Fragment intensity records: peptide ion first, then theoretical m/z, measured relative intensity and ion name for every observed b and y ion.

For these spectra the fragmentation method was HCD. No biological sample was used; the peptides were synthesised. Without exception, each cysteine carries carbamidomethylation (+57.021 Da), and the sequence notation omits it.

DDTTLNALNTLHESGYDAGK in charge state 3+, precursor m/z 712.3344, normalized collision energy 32
147.113: 35 (y1+)
204.134: 51 (y2+)
231.061: 87 (b2+)
275.171: 70 (y3+)
332.109: 33 (b3+)
390.198: 21 (y4+)
433.157: 13 (b4+)
482.212: 31 (y9++)
538.754: 9 (y10++)
546.241: 8 (b5+)
553.262: 7 (y5+)
589.278: 12 (y11++)
610.283: 17 (y6+)
646.299: 38 (y12++)
697.315: 45 (y7+)
702.841: 51 (y13++)
731.321: 6 (b7+)
738.360: 57 (y14++)
795.381: 100 (y15++)
826.358: 43 (y8+)
851.923: 53 (y16++)
873.402: 4 (b16++)
902.447: 21 (y17++)
952.971: 6 (y18++)
963.417: 72 (y9+)
1076.501: 23 (y10+)
1177.548: 17 (y11+)
1291.591: 31 (y12+)
1404.675: 9 (y13+)
1475.713: 4 (y14+)

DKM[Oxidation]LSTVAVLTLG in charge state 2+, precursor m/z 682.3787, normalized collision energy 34
189.123: 78 (y2+)
244.129: 16 (b2+)
290.171: 22 (y3+)
391.165: 6 (b3+)
396.202: 15 (b7++)
403.255: 4 (y4+)
431.721: 62 (b8++)
481.255: 28 (b9++)
504.249: 24 (b4+)
588.321: 11 (b11++)
591.281: 11 (b5+)
692.328: 12 (b6+)
791.397: 38 (b7+)
862.434: 100 (b8+)
961.502: 84 (b9+)
1074.586: 11 (b10+)
1175.634: 8 (b11+)

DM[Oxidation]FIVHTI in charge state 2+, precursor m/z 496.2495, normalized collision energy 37
132.102: 17 (y1+)
233.150: 23 (y2+)
263.070: 100 (b2+)
370.208: 75 (y3+)
410.138: 22 (b3+)
469.277: 35 (y4+)
582.361: 10 (y5+)
729.429: 14 (y6+)

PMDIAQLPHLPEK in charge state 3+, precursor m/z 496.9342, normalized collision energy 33
147.113: 52 (y1+)
187.108: 5 (y3++)
344.127: 48 (b3+)
360.706: 48 (y6++)
373.208: 87 (y3+)
417.248: 4 (y7++)
457.212: 25 (b4+)
481.277: 4 (y8++)
486.292: 35 (y4+)
502.255: 20 (b9++)
516.795: 28 (y9++)
528.249: 28 (b5+)
558.797: 9 (b10++)
573.338: 11 (y10++)
623.351: 22 (y5+)
630.851: 24 (y11++)
656.307: 29 (b6+)
671.845: 6 (b12++)
696.371: 17 (y12++)
720.404: 100 (y6+)
769.391: 8 (b7+)
833.488: 23 (y7+)
961.547: 7 (y8+)
1032.584: 18 (y9+)

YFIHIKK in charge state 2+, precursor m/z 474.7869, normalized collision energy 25
147.113: 30 (y1+)
263.179: 1 (y4++)
275.208: 11 (y2+)
311.139: 56 (b2+)
319.721: 11 (y5++)
388.292: 14 (y3+)
393.255: 22 (y6++)
401.734: 3 (b6++)
424.223: 4 (b3+)
525.351: 43 (y4+)
561.282: 19 (b4+)
638.435: 100 (y5+)
674.366: 28 (b5+)
785.503: 35 (y6+)
802.461: 17 (b6+)

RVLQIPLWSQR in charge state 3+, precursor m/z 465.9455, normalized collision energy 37
175.119: 15 (y1+)
185.134: 1 (b3++)
249.163: 4 (b4++)
256.177: 9 (b2+)
288.648: 1 (y4++)
303.178: 4 (y2+)
305.705: 1 (b5++)
345.190: 1 (y5++)
369.261: 30 (b3+)
390.210: 20 (y3+)
393.716: 4 (y6++)
497.319: 100 (b4+)
503.813: 1 (b8++)
576.289: 61 (y4+)
610.404: 31 (b5+)
689.373: 25 (y5+)
707.456: 1 (b6+)
786.426: 49 (y6+)
820.540: 3 (b7+)
899.510: 1 (y7+)

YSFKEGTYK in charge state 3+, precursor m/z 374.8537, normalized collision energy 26
147.113: 23 (y1+)
251.103: 7 (b2+)
310.176: 14 (y2+)
363.195: 26 (y6++)
411.224: 6 (y3+)
436.729: 40 (y7++)
468.245: 21 (y4+)
480.245: 100 (y8++)
597.288: 57 (y5+)
725.383: 64 (y6+)
813.378: 5 (b7+)

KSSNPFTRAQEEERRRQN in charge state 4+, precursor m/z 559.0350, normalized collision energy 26
133.061: 1 (y1+)
243.812: 1 (y5+++)
365.215: 1 (y5++)
429.736: 1 (y6++)
494.258: 1 (y7++)
495.262: 1 (b9++)
558.779: 4 (y8++)
559.291: 100 (b10++)
606.306: 1 (b15+++)
606.310: 1 (y14+++)
623.812: 1 (b11++)
644.325: 1 (y15+++)
658.340: 1 (b16+++)
673.335: 2 (y16+++)
688.334: 1 (b12++)
702.346: 10 (y17+++)
752.855: 1 (b13++)